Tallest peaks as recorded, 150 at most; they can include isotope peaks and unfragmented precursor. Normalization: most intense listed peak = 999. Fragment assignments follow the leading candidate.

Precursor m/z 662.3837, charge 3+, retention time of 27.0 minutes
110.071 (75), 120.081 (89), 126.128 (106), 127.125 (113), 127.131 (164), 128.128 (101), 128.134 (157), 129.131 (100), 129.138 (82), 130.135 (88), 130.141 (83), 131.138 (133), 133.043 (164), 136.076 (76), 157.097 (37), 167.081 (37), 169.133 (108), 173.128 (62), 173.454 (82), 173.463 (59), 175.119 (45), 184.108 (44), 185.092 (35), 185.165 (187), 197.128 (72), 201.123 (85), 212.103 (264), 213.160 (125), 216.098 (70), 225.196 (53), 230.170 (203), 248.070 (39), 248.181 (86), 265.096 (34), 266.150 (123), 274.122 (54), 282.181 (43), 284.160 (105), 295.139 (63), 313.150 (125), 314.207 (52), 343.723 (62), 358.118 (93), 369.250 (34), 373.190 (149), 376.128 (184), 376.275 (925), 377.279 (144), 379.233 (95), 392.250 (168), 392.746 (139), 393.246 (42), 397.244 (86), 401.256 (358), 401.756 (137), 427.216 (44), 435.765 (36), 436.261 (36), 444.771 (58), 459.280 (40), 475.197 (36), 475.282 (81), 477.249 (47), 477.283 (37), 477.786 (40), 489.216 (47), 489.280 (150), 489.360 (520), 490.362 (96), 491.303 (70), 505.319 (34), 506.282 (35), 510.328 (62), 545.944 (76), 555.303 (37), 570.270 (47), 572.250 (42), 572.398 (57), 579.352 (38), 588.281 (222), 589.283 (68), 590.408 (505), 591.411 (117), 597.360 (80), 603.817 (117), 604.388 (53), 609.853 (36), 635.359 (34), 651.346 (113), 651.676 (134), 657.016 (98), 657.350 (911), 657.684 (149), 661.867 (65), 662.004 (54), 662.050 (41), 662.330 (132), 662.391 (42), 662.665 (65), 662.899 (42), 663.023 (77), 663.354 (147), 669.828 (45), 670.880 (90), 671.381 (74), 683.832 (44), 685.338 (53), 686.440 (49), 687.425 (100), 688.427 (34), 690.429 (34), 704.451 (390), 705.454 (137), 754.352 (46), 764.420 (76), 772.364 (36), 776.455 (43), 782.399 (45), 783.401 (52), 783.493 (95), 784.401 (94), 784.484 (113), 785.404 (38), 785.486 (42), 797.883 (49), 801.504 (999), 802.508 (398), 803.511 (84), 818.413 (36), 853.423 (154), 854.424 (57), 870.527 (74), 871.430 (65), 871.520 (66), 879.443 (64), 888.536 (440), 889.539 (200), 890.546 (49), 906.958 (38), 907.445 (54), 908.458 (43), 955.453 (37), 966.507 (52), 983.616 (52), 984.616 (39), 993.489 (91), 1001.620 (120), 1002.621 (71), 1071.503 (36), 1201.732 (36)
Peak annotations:
ion	m/z
y1+ +K(tmt)	376.275
y2+ +L	489.360
y3+ +T	590.408
y4+ +N	704.451
y5+ +P	801.504
y5++	401.256
y6+ +S	888.536
y6++	444.771
y7+ +L	1001.620
y9+ +SI	1201.732
b2+ +VL	213.160
b3+ +C(cam)	373.190
b5+ +SQ	588.281
b6+ +P	685.338
b7+ +V	784.401
b8+ +S	871.430
y3-H2O+	572.398
y4-H2O+	686.440
y4-NH3+	687.425
y4-H2O++	343.723
y5-H2O+	783.493
y5-NH3+	784.484
y5-H2O++	392.250
y5-NH3++	392.746
y6-H2O+	870.527
y6-H2O++	435.765
y6-NH3++	436.261
y7-H2O+	983.616
y11-H2O++	690.429
b5-H2O+	570.270
b8-H2O+	853.423
b9-H2O+	966.507
a2+	185.165
int SP-CO	157.097
int SP-H2O	167.081
int PV-CO	169.133
int SI-CO	173.128
int PN-CO	184.108
int SP	185.092
int PV	197.128
int SI	201.123
int PN	212.103
int SQ	216.098
int C(cam)S	248.070
int PVS-H2O	266.150
int LC(cam)	274.122
int PVS	284.160
int SQP-H2O	295.139
int SQP	313.150
int SIL	314.207
int C(cam)SQ-H2O	358.118
int C(cam)SQ	376.128
int PVSI	397.244
int LC(cam)SQ	489.216
int PVSIL	510.328
int PVSILS	597.360
immonium C(cam)	133.043
intact tag	230.170
reporter ion	126.128
reporter ion	127.125
reporter ion	127.131
reporter ion	128.128
reporter ion	128.134
reporter ion	129.131
reporter ion	129.138
reporter ion	130.135
reporter ion	130.141
reporter ion	131.138
y1+ iso1	377.279
y5-NH3++ iso1	393.246
y5++ iso1	401.756
y2+ iso1	490.362
b5+ iso1	589.283
y3+ iso1	591.411
y4-NH3+ iso1	688.427
y4+ iso1	705.454
b7+ iso1	785.404
y5-NH3+ iso1	785.486
y5+ iso1	802.508
y5+ iso2	803.511
b8-H2O+ iso1	854.424
y6+ iso1	889.539
y6+ iso2	890.546
y7-H2O+ iso1	984.616
y7+ iso1	1002.621
Leading candidate: VLC(cam)SQPVSILSPNTLK(tmt) [secure]
Formula: C85[13C]4H154N21[15N]O26S | Precursor mass error: +3.2 ppm | Explained intensity: 70% | Bonds covered: 13 of 15 | Taxon: Homo sapiens | Stretches of unproven order: V1-L2, S4-Q5

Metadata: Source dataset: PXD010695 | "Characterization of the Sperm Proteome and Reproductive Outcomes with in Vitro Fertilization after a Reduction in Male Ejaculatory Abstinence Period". Origin (species): Homo sapiens. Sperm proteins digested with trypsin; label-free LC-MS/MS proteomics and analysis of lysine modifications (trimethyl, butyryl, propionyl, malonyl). Sample details: material: sperm from semen; clinical group: normal. The peptides come from proteins digested with trypsin. Instrument: Orbitrap Fusion (fragmentation by HCD).